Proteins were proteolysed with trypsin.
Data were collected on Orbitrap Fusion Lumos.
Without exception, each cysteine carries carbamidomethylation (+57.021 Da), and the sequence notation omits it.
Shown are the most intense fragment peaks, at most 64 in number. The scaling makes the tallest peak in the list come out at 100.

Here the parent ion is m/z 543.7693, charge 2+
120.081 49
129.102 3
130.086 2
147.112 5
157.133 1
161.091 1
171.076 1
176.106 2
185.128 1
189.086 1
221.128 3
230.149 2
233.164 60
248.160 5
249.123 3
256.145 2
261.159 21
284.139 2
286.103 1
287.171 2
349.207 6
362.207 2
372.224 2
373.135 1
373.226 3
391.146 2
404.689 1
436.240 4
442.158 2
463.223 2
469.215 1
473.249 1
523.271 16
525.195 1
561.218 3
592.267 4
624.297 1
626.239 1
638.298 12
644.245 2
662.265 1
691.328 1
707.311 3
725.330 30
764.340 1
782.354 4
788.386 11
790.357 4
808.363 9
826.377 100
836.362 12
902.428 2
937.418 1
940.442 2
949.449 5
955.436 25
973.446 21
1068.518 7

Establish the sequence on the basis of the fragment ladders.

Given a precursor m/z of 543.7693 and a charge of 2+, the neutral mass equals 1085.524 Da.

y ions, from the C-terminus, starting at water plus a proton (19.018):
y1 147.112: +128.094 = K
y2 248.160: +101.048 = T
y3 349.207: +101.047 = T
y4 436.240: +87.033 = S
y5 523.271: +87.031 = S
y6 638.298: +115.027 = D
y7 725.330: +87.032 = S
y8 826.377: +101.047 = T
y9 973.446: +147.069 = F
What remains between the final y ion and the whole peptide (MH+)? 113.09 = L/I

b ions, from the N-terminus, starting at a proton (1.007):
b2 261.159: +260.152 = a gap that may be F + L/I (this step gives no order)
b3 362.207: +101.048 = T

Calculated mass 1085.524 Da; matched peptide LFTSDSSTTK. Caveat: nothing in these steps tells L from I.

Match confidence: 99%
Explained peaks:
120.081 imm(F)
129.102 y1-H2O
130.086 y1-NH3
147.112 y1
161.091 int TS-CO
171.076 int TS-H2O
189.086 int TS
221.128 int FT-CO
230.149 y2-H2O
233.164 a2
248.160 y2
249.123 int FT
261.159 b2
349.207 y3
362.207 b3
391.146 int TSDS
404.689 y8-H2O++
436.240 y4
523.271 y5
638.298 y6
725.330 y7
808.363 y8-H2O
826.377 y8
955.436 y9-H2O
973.446 y9